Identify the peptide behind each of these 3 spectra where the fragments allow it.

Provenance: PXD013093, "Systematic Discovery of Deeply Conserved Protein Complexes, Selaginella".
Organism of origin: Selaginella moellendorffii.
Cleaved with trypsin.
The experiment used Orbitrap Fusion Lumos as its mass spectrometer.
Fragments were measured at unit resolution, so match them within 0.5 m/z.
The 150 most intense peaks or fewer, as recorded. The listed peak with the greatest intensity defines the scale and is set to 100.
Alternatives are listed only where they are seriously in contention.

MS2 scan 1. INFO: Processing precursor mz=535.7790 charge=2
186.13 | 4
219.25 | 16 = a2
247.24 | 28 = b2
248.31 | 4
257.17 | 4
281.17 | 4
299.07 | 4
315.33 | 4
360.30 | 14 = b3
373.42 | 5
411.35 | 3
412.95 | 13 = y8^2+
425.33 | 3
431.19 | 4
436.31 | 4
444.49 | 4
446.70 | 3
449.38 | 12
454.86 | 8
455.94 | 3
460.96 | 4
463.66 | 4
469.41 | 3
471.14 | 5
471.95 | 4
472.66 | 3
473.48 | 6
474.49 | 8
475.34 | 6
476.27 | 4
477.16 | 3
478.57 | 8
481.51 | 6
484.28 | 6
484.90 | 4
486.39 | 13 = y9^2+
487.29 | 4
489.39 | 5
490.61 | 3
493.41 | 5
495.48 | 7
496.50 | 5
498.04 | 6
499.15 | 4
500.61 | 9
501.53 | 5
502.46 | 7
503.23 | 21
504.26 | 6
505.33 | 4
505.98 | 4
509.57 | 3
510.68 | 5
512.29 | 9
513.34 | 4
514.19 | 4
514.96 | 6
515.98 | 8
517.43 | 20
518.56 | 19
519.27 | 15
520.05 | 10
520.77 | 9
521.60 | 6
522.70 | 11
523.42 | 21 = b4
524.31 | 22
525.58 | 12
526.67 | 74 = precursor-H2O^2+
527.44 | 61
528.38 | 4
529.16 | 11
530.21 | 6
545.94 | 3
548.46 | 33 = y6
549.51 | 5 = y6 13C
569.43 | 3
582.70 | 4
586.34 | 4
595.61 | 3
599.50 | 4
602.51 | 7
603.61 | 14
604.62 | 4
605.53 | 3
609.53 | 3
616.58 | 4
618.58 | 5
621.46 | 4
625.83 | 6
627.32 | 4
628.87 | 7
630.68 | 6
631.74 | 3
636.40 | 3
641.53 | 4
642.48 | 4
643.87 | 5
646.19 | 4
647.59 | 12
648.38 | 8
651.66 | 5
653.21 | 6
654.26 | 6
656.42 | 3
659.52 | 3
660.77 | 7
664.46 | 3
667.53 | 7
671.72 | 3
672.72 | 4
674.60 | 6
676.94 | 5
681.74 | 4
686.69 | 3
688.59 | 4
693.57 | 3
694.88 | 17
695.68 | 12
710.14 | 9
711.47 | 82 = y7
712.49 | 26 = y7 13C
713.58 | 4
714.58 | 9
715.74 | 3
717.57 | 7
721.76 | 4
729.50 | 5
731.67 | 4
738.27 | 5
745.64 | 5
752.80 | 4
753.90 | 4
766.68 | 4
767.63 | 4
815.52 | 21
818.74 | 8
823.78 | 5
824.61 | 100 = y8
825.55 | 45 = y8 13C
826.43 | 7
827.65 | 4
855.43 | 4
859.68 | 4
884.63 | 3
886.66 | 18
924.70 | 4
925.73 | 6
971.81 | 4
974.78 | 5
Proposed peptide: VFIYGDGTAK (prob. 45%); else something unlisted (prob. 55%)
Precursor neutral mass: 1069.543 Da

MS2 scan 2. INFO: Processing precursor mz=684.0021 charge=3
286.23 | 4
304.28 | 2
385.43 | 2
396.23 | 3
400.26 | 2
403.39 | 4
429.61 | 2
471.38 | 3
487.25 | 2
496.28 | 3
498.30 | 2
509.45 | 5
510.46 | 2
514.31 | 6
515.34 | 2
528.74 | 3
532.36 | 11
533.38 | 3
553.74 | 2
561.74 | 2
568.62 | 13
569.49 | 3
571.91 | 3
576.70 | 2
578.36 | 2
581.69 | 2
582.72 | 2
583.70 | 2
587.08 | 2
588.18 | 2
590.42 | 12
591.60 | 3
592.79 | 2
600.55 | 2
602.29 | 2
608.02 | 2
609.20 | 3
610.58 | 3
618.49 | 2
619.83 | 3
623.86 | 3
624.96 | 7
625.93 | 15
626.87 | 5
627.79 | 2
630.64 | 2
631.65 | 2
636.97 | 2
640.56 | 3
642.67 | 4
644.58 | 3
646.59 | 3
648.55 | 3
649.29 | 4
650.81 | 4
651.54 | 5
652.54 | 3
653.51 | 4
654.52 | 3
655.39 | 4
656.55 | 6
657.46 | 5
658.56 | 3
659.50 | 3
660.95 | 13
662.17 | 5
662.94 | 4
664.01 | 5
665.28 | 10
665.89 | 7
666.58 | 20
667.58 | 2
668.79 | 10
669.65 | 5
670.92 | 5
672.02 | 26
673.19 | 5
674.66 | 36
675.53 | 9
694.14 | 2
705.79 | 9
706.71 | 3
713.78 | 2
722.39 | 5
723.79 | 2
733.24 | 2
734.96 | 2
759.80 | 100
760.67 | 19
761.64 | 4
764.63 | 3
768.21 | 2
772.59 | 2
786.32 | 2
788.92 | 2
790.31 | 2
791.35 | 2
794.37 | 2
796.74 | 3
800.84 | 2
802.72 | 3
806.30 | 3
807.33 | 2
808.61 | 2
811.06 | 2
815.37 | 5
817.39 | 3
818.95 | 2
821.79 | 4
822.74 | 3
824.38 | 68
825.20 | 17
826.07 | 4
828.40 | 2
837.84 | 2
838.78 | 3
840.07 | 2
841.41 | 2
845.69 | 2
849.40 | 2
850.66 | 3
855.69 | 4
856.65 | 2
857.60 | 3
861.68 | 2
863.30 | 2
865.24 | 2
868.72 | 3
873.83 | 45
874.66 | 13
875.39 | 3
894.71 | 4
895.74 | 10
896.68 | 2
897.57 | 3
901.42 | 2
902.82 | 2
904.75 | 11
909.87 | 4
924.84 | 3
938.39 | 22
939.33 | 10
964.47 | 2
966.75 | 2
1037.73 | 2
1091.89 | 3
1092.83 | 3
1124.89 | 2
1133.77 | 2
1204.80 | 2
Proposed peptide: not identified
Precursor neutral mass: 2048.984 Da

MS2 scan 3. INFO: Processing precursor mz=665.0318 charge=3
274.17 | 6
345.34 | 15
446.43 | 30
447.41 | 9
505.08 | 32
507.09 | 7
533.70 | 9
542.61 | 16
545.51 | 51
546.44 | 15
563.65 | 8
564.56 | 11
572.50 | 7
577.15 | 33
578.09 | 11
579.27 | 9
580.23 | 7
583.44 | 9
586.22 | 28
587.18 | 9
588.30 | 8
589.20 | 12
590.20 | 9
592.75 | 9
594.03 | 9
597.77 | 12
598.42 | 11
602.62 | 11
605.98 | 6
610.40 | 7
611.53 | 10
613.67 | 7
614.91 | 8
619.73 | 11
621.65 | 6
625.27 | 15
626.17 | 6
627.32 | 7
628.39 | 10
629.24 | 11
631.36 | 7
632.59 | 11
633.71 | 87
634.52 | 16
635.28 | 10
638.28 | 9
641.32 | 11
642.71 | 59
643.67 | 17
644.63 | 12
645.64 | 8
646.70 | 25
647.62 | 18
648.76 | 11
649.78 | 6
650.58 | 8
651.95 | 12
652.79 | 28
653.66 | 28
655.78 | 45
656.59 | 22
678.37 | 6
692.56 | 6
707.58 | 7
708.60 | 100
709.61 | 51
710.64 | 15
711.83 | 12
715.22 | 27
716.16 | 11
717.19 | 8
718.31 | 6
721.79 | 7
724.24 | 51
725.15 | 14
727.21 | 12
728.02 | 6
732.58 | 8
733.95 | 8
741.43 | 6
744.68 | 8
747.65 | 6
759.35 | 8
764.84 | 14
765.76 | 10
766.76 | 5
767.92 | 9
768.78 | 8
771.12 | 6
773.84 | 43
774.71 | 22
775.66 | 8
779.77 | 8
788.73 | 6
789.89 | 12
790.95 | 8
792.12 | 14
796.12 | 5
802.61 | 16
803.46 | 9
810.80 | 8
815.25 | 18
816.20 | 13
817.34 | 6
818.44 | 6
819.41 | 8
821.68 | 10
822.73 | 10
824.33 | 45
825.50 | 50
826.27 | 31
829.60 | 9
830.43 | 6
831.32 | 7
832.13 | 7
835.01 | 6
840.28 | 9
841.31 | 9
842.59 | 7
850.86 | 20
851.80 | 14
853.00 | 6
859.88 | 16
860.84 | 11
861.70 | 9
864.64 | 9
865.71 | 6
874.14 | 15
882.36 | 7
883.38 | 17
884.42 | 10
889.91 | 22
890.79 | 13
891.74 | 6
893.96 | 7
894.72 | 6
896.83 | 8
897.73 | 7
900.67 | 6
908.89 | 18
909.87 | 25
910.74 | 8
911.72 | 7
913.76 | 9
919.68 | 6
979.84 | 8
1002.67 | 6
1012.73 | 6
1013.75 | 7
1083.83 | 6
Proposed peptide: unassigned
Precursor neutral mass: 1992.074 Da